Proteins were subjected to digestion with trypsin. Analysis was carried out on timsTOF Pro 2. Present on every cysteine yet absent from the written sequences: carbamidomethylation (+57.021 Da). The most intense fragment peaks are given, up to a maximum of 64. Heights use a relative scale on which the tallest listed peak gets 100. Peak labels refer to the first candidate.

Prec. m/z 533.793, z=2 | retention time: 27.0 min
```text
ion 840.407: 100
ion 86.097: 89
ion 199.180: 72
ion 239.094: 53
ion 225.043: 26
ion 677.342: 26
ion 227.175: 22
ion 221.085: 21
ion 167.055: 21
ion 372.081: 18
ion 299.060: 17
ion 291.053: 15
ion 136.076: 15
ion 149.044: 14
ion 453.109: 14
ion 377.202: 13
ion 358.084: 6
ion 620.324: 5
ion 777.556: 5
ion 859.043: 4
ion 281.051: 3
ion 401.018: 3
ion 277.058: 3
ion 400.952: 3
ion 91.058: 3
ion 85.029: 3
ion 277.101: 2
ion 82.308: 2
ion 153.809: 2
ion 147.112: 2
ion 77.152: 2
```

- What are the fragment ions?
  immonium L/I = 86.097, immonium Y = 136.076, y1 = 147.112, a2 = 199.180, b2 = 227.175, y3 = 377.202, y6 = 620.324, y7 = 677.342, y8 = 840.407

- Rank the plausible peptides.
  IIYGGSVTEK
Match confidence: 99%

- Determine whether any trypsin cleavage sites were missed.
  Missed cleavages: none.